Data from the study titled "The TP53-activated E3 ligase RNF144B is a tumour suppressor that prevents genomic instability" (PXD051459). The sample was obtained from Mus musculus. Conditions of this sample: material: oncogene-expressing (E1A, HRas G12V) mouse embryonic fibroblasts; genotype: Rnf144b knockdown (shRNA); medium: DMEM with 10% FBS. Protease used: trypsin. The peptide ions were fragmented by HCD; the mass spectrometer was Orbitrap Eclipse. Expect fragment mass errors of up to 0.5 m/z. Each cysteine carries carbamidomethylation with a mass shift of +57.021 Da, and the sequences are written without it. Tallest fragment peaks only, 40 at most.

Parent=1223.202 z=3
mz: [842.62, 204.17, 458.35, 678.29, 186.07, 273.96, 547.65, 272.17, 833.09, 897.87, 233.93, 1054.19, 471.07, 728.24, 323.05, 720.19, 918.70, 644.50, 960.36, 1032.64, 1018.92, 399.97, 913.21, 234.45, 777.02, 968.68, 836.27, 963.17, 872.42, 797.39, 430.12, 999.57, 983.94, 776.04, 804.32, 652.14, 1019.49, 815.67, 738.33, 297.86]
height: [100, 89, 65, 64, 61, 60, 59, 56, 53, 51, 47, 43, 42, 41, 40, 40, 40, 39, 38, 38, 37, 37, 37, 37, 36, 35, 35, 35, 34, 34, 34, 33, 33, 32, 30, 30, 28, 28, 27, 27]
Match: AAESGMAEGVESQPTWHSEPGGNAGTEGQHVTEDSK (90%)
Monoisotopic mass: 3666.5765 Da; Explained intensity: 17%; Backbone bonds with an ion: 7 of 35; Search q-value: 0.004; From protein: Apolipoprotein B receptor (Apobr, Q8VBT6); Species: Mus musculus; Neutral mass: 3666.584 Da
Fragment ions: 234.45 is y2; 678.29 is y6; 815.67 is y7; 1018.92 is y20++; 272.17 is b3; 804.32 is b9; 1032.64 is b11